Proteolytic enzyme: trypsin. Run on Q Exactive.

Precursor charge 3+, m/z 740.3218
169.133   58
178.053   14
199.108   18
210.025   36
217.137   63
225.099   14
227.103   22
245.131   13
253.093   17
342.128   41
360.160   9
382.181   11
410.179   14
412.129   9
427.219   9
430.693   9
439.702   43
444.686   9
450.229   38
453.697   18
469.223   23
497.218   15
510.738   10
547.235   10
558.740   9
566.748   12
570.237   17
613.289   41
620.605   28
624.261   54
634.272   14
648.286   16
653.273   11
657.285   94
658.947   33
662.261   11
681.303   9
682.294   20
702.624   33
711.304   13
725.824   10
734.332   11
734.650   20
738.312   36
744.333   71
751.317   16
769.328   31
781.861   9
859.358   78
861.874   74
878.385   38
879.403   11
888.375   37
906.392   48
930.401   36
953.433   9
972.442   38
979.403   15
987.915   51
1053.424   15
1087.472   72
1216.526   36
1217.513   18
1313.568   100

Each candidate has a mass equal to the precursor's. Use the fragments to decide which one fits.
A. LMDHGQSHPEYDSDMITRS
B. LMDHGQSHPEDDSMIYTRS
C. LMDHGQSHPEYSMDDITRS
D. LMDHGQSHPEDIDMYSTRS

D
The counts of b and y ions that match are 19 for A, 20 for B, 19 for C and 25 for D.

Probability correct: 99%
Ion assignments:
  199.11 internal PE-CO
  217.14 a2+
  225.10 internal SH
  227.10 internal PE
  245.13 b2+
  253.09 internal DH
  342.13 internal PED
  360.16 b3+
  410.18 internal HGQS
  444.69 b8-H2O++
  450.23 y4+
  453.70 b8++
  469.22 a4+
  497.22 b4+
  566.75 b10++
  570.24 internal PEDID
  613.29 y5+
  620.61 y16+++
  624.26 b11++
  648.29 y11-H2O++
  657.29 y11++
  658.95 y17+++
  682.29 b6+
  702.62 y18+++
  725.82 y12++
  734.65 p-NH3+++
  738.31 b13++
  744.33 y6+
  751.32 b7-H2O+
  769.33 b7+
  859.36 y7+
  861.87 y15++
  888.38 b8-H2O+
  906.39 b8+
  930.40 y16++
  972.44 y8+
  979.40 b17++
  987.92 y17++
  1053.42 y18++
  1087.47 y9+
  1216.53 y10+
  1313.57 y11+